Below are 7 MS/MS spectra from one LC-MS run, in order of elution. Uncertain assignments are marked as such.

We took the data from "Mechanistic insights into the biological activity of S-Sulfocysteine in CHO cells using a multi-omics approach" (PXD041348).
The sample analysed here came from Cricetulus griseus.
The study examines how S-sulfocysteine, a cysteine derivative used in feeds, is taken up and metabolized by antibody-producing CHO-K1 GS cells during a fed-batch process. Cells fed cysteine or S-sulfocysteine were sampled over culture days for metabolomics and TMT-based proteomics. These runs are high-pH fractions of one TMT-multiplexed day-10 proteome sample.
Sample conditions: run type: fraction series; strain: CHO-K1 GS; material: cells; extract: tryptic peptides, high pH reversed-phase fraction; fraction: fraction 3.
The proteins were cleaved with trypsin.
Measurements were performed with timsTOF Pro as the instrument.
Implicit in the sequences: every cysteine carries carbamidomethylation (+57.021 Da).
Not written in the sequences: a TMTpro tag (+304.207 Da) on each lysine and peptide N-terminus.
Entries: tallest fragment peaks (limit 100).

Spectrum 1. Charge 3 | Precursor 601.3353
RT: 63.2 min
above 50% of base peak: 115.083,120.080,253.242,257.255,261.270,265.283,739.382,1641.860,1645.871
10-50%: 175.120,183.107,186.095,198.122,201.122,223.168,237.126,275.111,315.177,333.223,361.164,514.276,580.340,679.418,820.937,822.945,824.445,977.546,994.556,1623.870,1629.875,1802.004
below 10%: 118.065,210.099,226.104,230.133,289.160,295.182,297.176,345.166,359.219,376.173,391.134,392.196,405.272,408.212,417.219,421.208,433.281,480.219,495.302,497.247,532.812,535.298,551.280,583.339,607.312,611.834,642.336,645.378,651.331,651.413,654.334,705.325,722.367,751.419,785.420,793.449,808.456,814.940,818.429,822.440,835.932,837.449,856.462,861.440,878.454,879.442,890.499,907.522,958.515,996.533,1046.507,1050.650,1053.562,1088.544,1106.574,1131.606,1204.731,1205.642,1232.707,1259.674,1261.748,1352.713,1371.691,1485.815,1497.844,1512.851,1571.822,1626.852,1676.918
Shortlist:
1. QFVEVRPQPQNR (confidence 99%)
Fragment annotation: 120.08 = Imm-F, 739.38 = y6, 994.56 = y8, 977.55 = y8-NH3, 175.12 = y1, 514.28 = y4, 580.34 = b2, 1802.00 = parent, 679.42 = b3, 1106.57 = y9-NH3, 497.25 = y4-NH3, 289.16 = y2, 808.46 = b4, 1205.64 = y10-NH3, 433.28 = b1, 405.27 = a1, 722.37 = y6-NH3, 878.45 = y7-NH3, 1352.71 = y11-NH3, 417.22 = y3, 907.52 = b5, 642.34 = y5, 651.41 = a3, 890.50 = b5-NH3, 611.83 = y10++

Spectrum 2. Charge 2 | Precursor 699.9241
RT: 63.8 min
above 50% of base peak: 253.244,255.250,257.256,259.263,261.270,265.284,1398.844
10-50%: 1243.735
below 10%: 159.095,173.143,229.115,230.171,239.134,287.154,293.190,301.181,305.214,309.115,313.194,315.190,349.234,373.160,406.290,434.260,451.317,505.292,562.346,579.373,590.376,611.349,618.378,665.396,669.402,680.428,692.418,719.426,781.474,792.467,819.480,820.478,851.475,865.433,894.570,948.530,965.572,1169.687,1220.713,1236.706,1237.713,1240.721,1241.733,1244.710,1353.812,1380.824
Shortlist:
1. EAITTQK (confidence 90%)
Fragment annotation: 1398.84 = parent, 505.29 = b2, 618.38 = b3, 781.47 = y4, 434.26 = b1, 719.43 = b4, 680.43 = y3, 451.32 = y1, 305.21 = tag ion, 579.37 = y2, 820.48 = b5, 948.53 = b6, 590.38 = a3, 562.35 = y2-NH3, 894.57 = y5

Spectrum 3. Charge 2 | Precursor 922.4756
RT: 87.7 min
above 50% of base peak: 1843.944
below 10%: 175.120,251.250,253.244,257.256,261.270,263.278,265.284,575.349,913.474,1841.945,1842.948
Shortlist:
1. SVGGSGGGSFGDSLVTR (confidence 60%)
Fragment annotation: 1843.94 = parent, 175.12 = y1, 575.35 = y5, 913.47 = parent-H2O++

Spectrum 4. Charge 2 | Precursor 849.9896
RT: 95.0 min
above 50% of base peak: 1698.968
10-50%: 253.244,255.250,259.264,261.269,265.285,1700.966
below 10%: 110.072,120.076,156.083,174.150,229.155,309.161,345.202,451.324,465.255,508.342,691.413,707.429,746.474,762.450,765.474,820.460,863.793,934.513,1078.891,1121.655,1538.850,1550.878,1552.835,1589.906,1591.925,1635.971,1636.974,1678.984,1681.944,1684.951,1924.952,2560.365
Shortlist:
1. CILAGDSAVGK (confidence 90%)
Fragment annotation: 1698.97 = parent, 451.32 = y1, 691.41 = b3, 765.47 = y5, 508.34 = y2, 934.51 = b6, 762.45 = b4, 1121.66 = y9

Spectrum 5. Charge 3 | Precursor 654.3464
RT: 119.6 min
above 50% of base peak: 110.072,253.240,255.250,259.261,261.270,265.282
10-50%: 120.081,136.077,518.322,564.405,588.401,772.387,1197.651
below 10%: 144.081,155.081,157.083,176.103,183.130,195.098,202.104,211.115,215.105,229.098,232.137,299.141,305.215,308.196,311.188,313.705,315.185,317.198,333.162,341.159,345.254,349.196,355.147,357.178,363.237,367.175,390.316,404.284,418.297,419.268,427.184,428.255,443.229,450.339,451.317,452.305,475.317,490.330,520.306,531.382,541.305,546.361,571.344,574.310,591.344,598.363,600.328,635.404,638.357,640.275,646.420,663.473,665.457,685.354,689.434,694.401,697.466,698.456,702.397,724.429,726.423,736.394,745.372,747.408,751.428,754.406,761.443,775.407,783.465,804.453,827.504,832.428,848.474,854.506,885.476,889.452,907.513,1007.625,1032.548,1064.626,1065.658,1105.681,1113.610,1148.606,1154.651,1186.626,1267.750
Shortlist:
1. VNPCGPFLSQLPDGR (confidence 90%)
Fragment annotation: 772.39 = y7, 120.08 = Imm-F, 518.32 = b2, 832.43 = b5, 404.28 = b1, 775.41 = b4, 1032.55 = y9, 885.48 = y8, 305.22 = tag ion, 490.33 = a2, 232.14 = y2, 685.35 = y6, 1186.63 = y11, 747.41 = a4, 598.36 = b3-NH3
Likely interfering peptide: LLGHEVEDVVIK (3+), giving 451.32 = y1, 531.38 = b2, 564.41 = y2, 588.40 = b3, 663.47 = y3, 854.51 = b5, 1105.68 = y7

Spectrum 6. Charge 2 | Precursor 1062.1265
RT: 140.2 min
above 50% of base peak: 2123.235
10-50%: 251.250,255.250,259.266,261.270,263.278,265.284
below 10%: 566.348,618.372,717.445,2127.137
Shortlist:
1. AEIVPVTTTILDDK (confidence 60%)
Fragment annotation: 2123.24 = parent, 717.45 = b4, 618.37 = b3, 566.35 = y2

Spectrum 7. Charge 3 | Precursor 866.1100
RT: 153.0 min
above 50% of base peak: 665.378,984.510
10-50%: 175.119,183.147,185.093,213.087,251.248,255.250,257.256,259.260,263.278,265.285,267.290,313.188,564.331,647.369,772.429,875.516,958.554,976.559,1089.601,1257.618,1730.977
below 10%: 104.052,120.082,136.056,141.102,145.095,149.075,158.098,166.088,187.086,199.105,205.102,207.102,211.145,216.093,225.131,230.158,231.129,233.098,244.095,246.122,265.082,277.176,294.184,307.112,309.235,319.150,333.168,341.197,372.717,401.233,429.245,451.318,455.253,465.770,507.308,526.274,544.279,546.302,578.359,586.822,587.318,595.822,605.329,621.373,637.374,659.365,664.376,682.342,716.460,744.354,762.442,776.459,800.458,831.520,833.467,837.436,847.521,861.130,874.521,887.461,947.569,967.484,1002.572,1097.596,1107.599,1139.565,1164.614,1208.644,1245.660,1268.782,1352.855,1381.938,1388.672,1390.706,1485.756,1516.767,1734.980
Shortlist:
1. STATPLTMTMCLPDLNEIQR (confidence 99%)
Fragment annotation: 984.51 = y8, 665.38 = b4, 875.52 = b6, 958.55 = b7-H2O, 183.15 = internal-PL-CO, 976.56 = b7, 772.43 = y6, 175.12 = y1, 647.37 = b4-H2O, 1257.62 = y10, 185.09 = internal-PD-CO, 564.33 = b3, 213.09 = internal-PD, 1089.60 = b8-H2O, 1097.60 = y9, 887.46 = y7, 1208.64 = b9, 104.05 = Imm-M, 967.48 = y8-NH3, 211.15 = internal-PL, 847.52 = a6, 682.34 = internal-PDLNEI, 544.28 = internal-PLTMT, 762.44 = b5, 1107.60 = b8, 244.10 = internal-NE, 1388.67 = y11